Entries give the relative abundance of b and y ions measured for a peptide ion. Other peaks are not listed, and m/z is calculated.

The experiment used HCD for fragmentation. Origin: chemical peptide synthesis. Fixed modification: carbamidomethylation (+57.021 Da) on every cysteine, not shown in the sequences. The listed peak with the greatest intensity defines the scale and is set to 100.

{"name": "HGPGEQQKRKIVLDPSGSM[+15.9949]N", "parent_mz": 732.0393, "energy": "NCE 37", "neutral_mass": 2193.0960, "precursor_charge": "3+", "mz": [133.061, 195.088, 280.096, 349.162, 367.128, 424.150, 478.204, 509.762, 511.182, 573.810, 606.263, 608.234, 630.352, 679.886, 734.322, 736.428, 793.942, 794.927, 842.468, 862.417, 885.984, 914.495, 923.478, 958.011, 1000.515, 1586.876], "rel_int": [23, 100, 39, 2, 9, 4, 9, 1, 3, 9, 4, 25, 11, 17, 2, 17, 84, 12, 3, 3, 5, 10, 3, 6, 2, 4], "label": ["y1", "b2", "y2", "b4", "y3", "y4", "b5", "b9++", "y5", "b10++", "b6", "y6", "b11++", "b12++", "b7", "b13++", "b14++", "y14++", "b15++", "b8", "b16++", "b17++", "y16++", "b18++", "y18++", "b14"]}

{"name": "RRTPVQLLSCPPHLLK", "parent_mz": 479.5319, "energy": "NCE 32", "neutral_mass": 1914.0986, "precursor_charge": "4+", "mz": [147.113, 187.144, 207.632, 246.817, 255.674, 260.197, 304.200, 305.693, 322.207, 351.217, 352.726, 369.722, 373.281, 393.230, 426.264, 432.742, 436.912, 482.806, 510.340, 514.949, 526.322, 552.644, 590.338, 606.338, 607.393, 654.864, 703.390, 704.445, 738.437, 771.920, 864.476, 951.508, 1064.592], "rel_int": [32, 40, 1, 3, 2, 8, 1, 5, 3, 11, 31, 48, 14, 1, 83, 2, 1, 64, 18, 55, 100, 21, 9, 100, 43, 5, 5, 63, 2, 7, 5, 6, 1], "label": ["y1", "y3++", "b3++", "b6+++", "y4++", "y2", "y5++", "b5++", "b8+++", "b9+++", "y6++", "b6++", "y3", "y10+++", "b7++", "y7++", "b11+++", "b8++", "y4", "b13+++", "b9++", "b14+++", "b15+++", "b10++", "y5", "b11++", "b12++", "y6", "b6", "b13++", "y7", "y8", "y9"]}

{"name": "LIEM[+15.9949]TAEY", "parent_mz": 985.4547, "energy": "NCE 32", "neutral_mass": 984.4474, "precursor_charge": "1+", "mz": [182.081, 227.175, 311.124, 356.218, 382.161, 483.209, 503.253, 604.301, 630.244, 675.338, 759.287, 804.381], "rel_int": [6, 88, 11, 100, 8, 12, 52, 18, 5, 17, 5, 10], "label": ["y1", "b2", "y2", "b3", "y3", "y4", "b4", "b5", "y5", "b6", "y6", "b7"]}

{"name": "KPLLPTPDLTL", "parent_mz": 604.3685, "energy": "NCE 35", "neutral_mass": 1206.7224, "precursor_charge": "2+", "mz": [132.102, 226.155, 233.150, 325.715, 339.239, 346.234, 431.755, 452.323, 488.297, 538.821, 549.376, 558.313, 650.424, 659.361, 756.414, 862.503, 869.498, 975.587, 1076.635], "rel_int": [37, 12, 100, 2, 22, 2, 9, 78, 8, 10, 4, 17, 44, 2, 6, 88, 2, 61, 19], "label": ["y1", "b2", "y2", "b6++", "b3", "y3", "b8++", "b4", "b9++", "b10++", "b5", "y5", "b6", "y6", "y7", "b8", "y8", "b9", "b10"]}

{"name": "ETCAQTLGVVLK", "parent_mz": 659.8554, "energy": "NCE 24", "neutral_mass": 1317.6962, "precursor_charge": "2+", "mz": [147.113, 231.098, 260.197, 359.265, 391.128, 429.276, 458.334, 462.165, 515.355, 544.810, 590.224, 595.334, 628.439, 691.272, 729.487, 804.356, 857.545, 861.377, 928.583, 960.445, 1059.514, 1088.613, 1172.598], "rel_int": [21, 11, 32, 43, 10, 2, 7, 9, 66, 51, 5, 12, 42, 2, 100, 2, 75, 2, 65, 6, 4, 39, 1], "label": ["y1", "b2", "y2", "y3", "b3", "y8++", "y4", "b4", "y5", "y10++", "b5", "y11++", "y6", "b6", "y7", "b7", "y8", "b8", "y9", "b9", "b10", "y10", "b11"]}

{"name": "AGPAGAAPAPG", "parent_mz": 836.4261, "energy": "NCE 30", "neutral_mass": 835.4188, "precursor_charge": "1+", "mz": [173.092, 226.119, 297.156, 341.182, 354.177, 412.219, 425.214, 483.256, 496.251, 593.304, 664.341, 708.367], "rel_int": [27, 8, 6, 38, 9, 28, 25, 6, 100, 12, 50, 8], "label": ["y2", "b3", "b4", "y4", "b5", "y5", "b6", "y6", "b7", "b8", "b9", "y9"]}

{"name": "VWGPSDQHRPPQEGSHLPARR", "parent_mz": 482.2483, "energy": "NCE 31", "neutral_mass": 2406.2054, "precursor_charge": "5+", "mz": [175.119, 250.159, 286.155, 306.701, 375.230, 416.558, 447.257, 448.909, 499.310, 500.943, 511.778, 527.261, 546.629, 575.807, 589.315, 624.334, 627.658, 656.668, 669.326, 672.860, 689.019, 708.026], "rel_int": [28, 34, 20, 10, 2, 4, 16, 17, 56, 27, 9, 24, 57, 4, 45, 7, 35, 100, 2, 23, 37, 48], "label": ["y1", "y4++", "b2", "y5++", "y6++", "y11+++", "y8++", "y12+++", "y4", "y13+++", "y9++", "b5", "y14+++", "y10++", "y15+++", "y11++", "y16+++", "y17+++", "b18+++", "y12++", "y18+++", "y19+++"]}

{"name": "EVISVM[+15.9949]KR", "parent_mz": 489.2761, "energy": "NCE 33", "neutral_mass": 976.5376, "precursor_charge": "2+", "mz": [175.119, 229.118, 303.214, 318.679, 342.202, 375.221, 424.755, 450.249, 549.318, 636.350, 749.434], "rel_int": [29, 40, 9, 19, 4, 37, 4, 14, 20, 100, 65], "label": ["y1", "b2", "y2", "y5++", "b3", "y6++", "y7++", "y3", "y4", "y5", "y6"]}

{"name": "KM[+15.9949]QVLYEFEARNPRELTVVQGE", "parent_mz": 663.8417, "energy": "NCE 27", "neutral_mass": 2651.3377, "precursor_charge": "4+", "mz": [148.060, 205.082, 276.138, 333.140, 432.209, 503.265, 616.349, 674.347, 699.378, 708.030, 734.897, 741.053, 774.075, 816.762, 835.769, 874.452, 1111.075, 1160.609], "rel_int": [46, 59, 4, 9, 4, 4, 2, 5, 2, 11, 2, 59, 100, 93, 23, 27, 4, 5], "label": ["y1", "y2", "b2", "y3", "y4", "b4", "b5", "b16+++", "y12++", "b17+++", "y13++", "b18+++", "b19+++", "b20+++", "b21+++", "y8", "b18++", "b19++"]}

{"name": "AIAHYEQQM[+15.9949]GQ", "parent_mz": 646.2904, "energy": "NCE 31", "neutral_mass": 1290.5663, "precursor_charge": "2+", "mz": [147.076, 185.128, 204.098, 351.133, 393.224, 407.198, 471.227, 479.192, 544.745, 556.288, 685.330, 813.389, 941.448, 1036.415, 1088.483, 1145.504], "rel_int": [66, 21, 100, 53, 39, 15, 37, 13, 29, 38, 50, 63, 76, 5, 37, 19], "label": ["y1", "b2", "y2", "y3", "b4", "b7++", "b8++", "y4", "b9++", "b5", "b6", "b7", "b8", "y8", "b9", "b10"]}

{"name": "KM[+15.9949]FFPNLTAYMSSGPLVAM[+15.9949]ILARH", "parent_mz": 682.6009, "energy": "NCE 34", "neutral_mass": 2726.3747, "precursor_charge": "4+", "mz": [156.077, 212.107, 312.178, 334.167, 378.713, 383.215, 391.189, 414.231, 423.206, 447.731, 463.766, 496.299, 498.255, 533.773, 568.834, 570.274, 597.345, 609.383, 640.861, 667.327, 684.377, 749.897, 756.419, 781.370, 827.456, 831.429, 866.947, 894.454, 917.471, 926.524, 1039.608, 1066.539, 1136.661, 1193.682], "rel_int": [100, 19, 12, 3, 3, 21, 15, 5, 5, 6, 5, 25, 8, 3, 20, 39, 26, 16, 21, 4, 54, 30, 20, 56, 52, 25, 18, 11, 8, 15, 4, 13, 9, 5], "label": ["y1", "b3++", "y2", "b5++", "y6++", "y3", "b6++", "y7++", "b3", "b7++", "y8++", "y4", "b8++", "b9++", "y10++", "b4", "y11++", "y5", "y12++", "b5", "y13++", "y14++", "y6", "b6", "y7", "y15++", "y16++", "b7", "y17++", "y8", "y9", "b9", "y10", "y11"]}

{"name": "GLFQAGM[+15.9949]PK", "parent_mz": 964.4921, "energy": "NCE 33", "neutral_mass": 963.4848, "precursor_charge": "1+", "mz": [147.113, 171.113, 244.166, 318.181, 391.201, 446.240, 448.222, 517.277, 519.260, 574.298, 647.318, 721.334, 794.387], "rel_int": [11, 6, 100, 23, 28, 20, 49, 16, 40, 41, 12, 24, 13], "label": ["y1", "b2", "y2", "b3", "y3", "b4", "y4", "b5", "y5", "b6", "y6", "b7", "y7"]}

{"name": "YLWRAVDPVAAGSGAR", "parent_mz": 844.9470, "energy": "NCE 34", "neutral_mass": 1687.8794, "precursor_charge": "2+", "mz": [175.119, 277.155, 447.231, 589.305, 619.335, 785.426, 900.453, 904.468, 999.522, 1070.559, 1100.589, 1171.626], "rel_int": [11, 3, 2, 3, 5, 100, 7, 81, 5, 11, 3, 2], "label": ["y1", "b2", "y5", "y7", "b4", "y9", "y10", "b7", "y11", "y12", "b9", "b10"]}

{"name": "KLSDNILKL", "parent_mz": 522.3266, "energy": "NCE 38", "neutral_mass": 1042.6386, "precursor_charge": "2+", "mz": [132.102, 242.186, 260.197, 329.218, 373.281, 444.245, 558.288, 600.408, 671.372, 784.456, 802.467, 915.551], "rel_int": [17, 43, 100, 4, 26, 13, 30, 9, 70, 39, 39, 22], "label": ["y1", "b2", "y2", "b3", "y3", "b4", "b5", "y5", "b6", "b7", "y7", "y8"]}